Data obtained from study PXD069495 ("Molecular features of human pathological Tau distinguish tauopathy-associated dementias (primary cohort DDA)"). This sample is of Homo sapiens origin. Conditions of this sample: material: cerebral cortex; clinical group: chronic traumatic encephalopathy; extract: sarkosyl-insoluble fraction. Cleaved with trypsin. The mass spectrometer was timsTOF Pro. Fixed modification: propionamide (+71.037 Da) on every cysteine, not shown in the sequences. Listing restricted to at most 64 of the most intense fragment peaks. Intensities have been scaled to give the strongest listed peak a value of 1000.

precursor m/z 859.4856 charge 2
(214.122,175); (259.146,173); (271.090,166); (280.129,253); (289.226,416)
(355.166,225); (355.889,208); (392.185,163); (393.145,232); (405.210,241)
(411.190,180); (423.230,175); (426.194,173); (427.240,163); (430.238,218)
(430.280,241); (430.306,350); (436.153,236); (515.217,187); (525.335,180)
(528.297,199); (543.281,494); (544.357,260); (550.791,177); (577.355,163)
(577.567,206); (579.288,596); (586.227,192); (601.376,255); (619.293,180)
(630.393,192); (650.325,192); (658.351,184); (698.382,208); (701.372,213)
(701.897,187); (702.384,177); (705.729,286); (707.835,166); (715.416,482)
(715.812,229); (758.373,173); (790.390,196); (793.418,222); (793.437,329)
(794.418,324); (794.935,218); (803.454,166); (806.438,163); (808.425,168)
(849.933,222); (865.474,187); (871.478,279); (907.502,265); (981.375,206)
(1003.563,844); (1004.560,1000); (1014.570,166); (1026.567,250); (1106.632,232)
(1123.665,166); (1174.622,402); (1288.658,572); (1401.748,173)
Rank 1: no reliable match